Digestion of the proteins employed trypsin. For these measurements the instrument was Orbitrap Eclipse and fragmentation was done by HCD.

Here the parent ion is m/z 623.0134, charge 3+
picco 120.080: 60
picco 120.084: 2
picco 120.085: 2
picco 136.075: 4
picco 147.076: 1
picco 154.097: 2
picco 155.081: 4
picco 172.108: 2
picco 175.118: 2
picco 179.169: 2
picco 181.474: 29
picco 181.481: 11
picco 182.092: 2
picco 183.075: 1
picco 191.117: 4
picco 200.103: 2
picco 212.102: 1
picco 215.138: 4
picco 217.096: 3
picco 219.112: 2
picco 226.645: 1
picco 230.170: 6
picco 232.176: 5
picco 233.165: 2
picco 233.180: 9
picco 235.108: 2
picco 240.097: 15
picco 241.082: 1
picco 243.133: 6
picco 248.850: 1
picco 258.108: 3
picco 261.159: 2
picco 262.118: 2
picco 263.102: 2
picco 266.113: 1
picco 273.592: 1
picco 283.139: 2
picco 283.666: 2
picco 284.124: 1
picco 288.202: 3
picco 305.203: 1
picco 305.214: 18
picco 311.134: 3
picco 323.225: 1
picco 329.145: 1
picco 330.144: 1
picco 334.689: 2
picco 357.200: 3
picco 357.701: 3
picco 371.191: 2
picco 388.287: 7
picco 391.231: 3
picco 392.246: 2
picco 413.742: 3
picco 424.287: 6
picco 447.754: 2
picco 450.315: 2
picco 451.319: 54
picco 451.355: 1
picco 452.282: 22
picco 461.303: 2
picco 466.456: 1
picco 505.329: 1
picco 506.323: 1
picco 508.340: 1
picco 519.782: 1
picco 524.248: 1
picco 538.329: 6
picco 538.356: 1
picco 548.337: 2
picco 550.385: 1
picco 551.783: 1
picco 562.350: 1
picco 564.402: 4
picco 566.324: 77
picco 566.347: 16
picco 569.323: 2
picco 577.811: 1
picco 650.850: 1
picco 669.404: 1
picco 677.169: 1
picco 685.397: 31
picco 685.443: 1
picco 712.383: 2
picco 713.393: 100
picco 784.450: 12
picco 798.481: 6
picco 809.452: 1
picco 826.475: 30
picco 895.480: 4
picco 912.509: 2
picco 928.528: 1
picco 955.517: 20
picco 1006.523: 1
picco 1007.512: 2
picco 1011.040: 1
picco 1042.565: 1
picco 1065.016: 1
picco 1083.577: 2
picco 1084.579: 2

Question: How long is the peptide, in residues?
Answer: 10 residues.

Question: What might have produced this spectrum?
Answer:
1. [TMTpro]-FNFLEQAFDK[TMTpro] | 0.99

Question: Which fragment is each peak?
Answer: 451.32 y1 +K[TMTpro] | 566.35 y2 +D | 784.45 y4 +AF | 912.51 y5 +Q | 452.28 b1 +[TMTpro]-F | 566.32 b2 +N | 713.39 b3 +F | 826.48 b4 +L | 955.52 b5 +E | 1083.58 b6 +Q | 548.34 y2-H2O | 895.48 y5-NH3 | 447.75 y5-H2O++ | 809.45 b4-NH3 | 424.29 a1 | 538.33 a2 | 685.40 a3 | 798.48 a4 | 172.11 internal-QA-CO | 191.12 internal-AF-CO | 200.10 internal-QA | 215.14 internal-LE-CO | 219.11 internal-AF | 233.17 internal-FL-CO | 235.11 internal-FD-CO | 240.10 internal-EQ-H2O | 243.13 internal-LE | 258.11 internal-EQ | 261.16 internal-FL | 262.12 internal-NF | 263.10 internal-FD | 311.13 internal-EQA-H2O | 329.15 internal-EQA | 371.19 internal-LEQ | 120.08 Imm-F | 305.21 intact tag | 1084.58 b6 iso1

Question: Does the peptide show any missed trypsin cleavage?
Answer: No missed sites.